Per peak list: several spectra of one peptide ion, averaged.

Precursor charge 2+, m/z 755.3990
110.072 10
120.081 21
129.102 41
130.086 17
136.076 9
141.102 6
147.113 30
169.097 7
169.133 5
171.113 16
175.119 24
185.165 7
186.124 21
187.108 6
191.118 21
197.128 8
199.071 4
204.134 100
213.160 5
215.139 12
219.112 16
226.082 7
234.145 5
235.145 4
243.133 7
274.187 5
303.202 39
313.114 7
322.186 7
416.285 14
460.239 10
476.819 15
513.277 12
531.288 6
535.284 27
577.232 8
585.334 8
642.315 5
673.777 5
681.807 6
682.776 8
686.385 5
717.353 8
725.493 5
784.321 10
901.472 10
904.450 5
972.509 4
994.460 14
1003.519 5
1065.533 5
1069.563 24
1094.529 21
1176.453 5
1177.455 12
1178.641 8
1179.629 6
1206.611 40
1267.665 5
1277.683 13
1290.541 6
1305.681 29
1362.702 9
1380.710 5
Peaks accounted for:
175.119  y1
585.334  y5
686.385  y6
901.472  y8
972.509  y9
1069.563  y10
535.284  y10^2
1267.665  y12
243.133  b2
215.139  a2
Hits:
1. ELPTPASQTPQ(+0.98)ALR, 0.75
2. ELPTPASQTPEALR, 0.20

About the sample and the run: This one is from Escherichia coli. Fragmentation: HCD.